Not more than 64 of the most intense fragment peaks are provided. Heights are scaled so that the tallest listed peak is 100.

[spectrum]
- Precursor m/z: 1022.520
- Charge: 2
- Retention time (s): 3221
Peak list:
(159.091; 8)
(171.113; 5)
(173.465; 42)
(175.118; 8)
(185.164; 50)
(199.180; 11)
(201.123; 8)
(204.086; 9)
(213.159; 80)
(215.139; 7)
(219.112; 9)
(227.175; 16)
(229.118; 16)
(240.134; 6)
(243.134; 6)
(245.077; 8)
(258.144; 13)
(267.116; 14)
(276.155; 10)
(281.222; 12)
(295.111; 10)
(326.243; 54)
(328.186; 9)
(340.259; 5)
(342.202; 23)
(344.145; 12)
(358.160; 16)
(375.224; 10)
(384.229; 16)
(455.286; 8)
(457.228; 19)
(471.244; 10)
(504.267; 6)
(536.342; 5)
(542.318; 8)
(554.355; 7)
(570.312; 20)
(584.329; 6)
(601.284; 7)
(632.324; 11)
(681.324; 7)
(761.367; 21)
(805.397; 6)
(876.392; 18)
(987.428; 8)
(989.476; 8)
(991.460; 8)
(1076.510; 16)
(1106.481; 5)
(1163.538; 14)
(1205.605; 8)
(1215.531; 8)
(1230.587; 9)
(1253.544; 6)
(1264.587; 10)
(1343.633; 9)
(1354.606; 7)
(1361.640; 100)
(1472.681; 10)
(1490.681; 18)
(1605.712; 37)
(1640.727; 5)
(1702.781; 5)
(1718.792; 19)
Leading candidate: VLILDEPTSSLDEQEVQ[Deamidated]K
Match confidence: 99%
PTMs: deamidation on Q17
Monoisotopic mass: 2043.0259 Da
Matched intensity: 69%
Cleavages seen: 15 of 17
Measured neutral mass: 2043.025 Da
Order taken from the database: V1-L2, Q17-K18
Fragment assignments:
* 276.155 = y2
* 375.224 = y3
* 504.267 = y4
* 632.324 = y5
* 761.367 = y6
* 876.392 = y7
* 989.476 = y8
* 1076.510 = y9
* 1163.538 = y10
* 1264.587 = y11
* 1361.640 = y12
* 681.324 = y12^2
* 1490.681 = y13
* 1605.712 = y14
* 1718.792 = y15
* 213.159 = b2
* 326.243 = b3
* 554.355 = b5
* 258.144 = y2-H2O
* 1343.633 = y12-H2O
* 1472.681 = y13-H2O
* 536.342 = b5-H2O
* 185.164 = a2
* 199.180 = int. LI-CO
* 201.123 = int. SL
* 227.175 = int. LI
* 229.118 = int. LD
* 245.077 = int. DE
* 340.259 = int. LIL
* 342.202 = int. ILD
* 358.160 = int. LDE
* 455.286 = int. LILD
* 471.244 = int. ILDE
* 601.284 = int. PTSSLD

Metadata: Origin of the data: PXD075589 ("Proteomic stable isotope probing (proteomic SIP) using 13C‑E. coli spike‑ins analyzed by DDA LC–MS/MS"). Fecal and culture pellets lysed in SDS/DTT with sonication, TCA/acetone precipitation, urea resolubilisation, iodoacetamide alkylation, FASP trypsin digestion, desalting; spike-in mixes analysed by nanoLC-MS/MS (XSelect CSH C18) on Orbitrap Fusion in DDA mode. Conditions of this sample: organism: mouse gut microbiome with Escherichia coli spike-in; material: feces peptides spiked with E. coli peptides; treatment: 13C-labeled E. coli peptide spike-in; dose: 2 atom% 13C. Peptides were produced with trypsin as the protease. Mass spectrometer: Orbitrap Fusion. Fragmentation method: HCD.